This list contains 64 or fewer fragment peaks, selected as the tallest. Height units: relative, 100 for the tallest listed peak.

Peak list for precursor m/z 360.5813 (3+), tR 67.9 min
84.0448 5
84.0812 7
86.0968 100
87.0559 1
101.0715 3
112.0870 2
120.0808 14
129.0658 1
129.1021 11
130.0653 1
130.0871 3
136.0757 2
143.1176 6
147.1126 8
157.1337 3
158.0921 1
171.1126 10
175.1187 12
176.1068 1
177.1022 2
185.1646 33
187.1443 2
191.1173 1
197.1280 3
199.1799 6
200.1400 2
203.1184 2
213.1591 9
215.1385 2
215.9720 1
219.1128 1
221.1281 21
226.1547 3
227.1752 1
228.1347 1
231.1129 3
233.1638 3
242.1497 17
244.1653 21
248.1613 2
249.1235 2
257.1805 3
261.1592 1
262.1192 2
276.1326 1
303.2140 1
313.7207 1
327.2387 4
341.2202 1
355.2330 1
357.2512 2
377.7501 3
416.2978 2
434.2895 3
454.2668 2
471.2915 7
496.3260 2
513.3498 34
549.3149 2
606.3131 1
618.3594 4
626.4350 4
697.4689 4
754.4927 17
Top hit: VIIGALPLKR (0.99)
Modifications: none; Molecular formula: C51H94N14O11; Matched intensity: 66%; Backbone bonds with an ion: 8 of 9; Protein: Protein-tyrosine-phosphatase (PANT1444_LOCUS10302, A0A7S0ELD3); Location: 106-115; Precursor neutral mass: 1078.722 Da; Residues whose order the peaks leave open: V1-I2
What each peak is: 175.1187 is y1, 303.2140 is y2, 416.2978 is y3, 513.3498 is y4, 257.1805 is y4^2+, 626.4350 is y5, 313.7207 is y5^2+, 697.4689 is y6, 754.4927 is y7, 377.7501 is y7^2+, 434.2895 is y8^2+, 213.1591 is b2, 158.0921 is y1-NH3, 200.1400 is y3-NH3^2+, 496.3260 is y4-NH3, 185.1646 is a2, 101.0715 is GA-CO internal, 129.0658 is GA internal, 143.1176 is IG-CO internal, 171.1126 is IG internal, 199.1799 is II-CO internal, 227.1752 is II internal, 242.1497 is IGA internal, 355.2330 is IIGA internal, 84.0812 is immonium K-NH3, 86.0968 is immonium L/I, 112.0870 is immonium R-NH3

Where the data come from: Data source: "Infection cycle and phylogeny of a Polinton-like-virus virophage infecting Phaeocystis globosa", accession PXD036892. The study isolates and characterises a virophage (PgVV-14T) that co-infects the alga Phaeocystis globosa together with the giant virus PgV-14T. Proteomics was done on purified viral particles, a virophage-only lysate, and infected versus control cells at early, middle and late infection (4, 6 and 8 h). Conditions of this sample: method: Q Exactive HF. The proteins had been digested by trypsin. Tandem mass spectra were obtained by HCD.